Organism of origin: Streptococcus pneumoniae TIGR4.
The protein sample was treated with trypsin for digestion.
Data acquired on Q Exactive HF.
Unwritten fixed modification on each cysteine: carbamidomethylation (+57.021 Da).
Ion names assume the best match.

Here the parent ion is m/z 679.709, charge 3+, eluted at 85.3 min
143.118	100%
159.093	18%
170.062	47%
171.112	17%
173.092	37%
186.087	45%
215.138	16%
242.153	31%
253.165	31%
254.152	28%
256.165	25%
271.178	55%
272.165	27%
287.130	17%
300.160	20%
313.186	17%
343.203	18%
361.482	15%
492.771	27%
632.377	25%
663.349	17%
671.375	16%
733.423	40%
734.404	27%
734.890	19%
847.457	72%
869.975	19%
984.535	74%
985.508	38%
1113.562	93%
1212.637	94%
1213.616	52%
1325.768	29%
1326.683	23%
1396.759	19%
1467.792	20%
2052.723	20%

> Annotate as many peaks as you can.
632.377 -> y6+; 733.423 -> y7+; 847.457 -> y8+; 984.535 -> y9+; 492.771 -> y9++; 1113.562 -> y10+; 1212.637 -> y11+; 663.349 -> y12++; 1396.759 -> y13+; 1467.792 -> y14+; 734.404 -> y14++; 869.975 -> y17++; 186.087 -> b3+; 143.118 -> int. GI-CO; 171.112 -> int. GI; 173.092 -> int. TA; 215.138 -> int. IT; 256.165 -> int. AAI; 313.186 -> int. AVAA

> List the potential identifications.
GAGITAVAAIVEHNTSGIISR
Reliability: firm, 99%

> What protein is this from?
ABC transporter, substrate-binding protein (SP_2197, A0A0H2US66), residues 107 to 127.

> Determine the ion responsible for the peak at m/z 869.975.
The ion at m/z 869.975 is y17++, corresponding to the last 17 residues (TAVAAIVEHNTSGIISR), charge 2+.

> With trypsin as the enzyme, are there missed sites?
None.

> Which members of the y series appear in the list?
y6, y7, y8, y9, y10, y11, y12, y13, y14 and y17.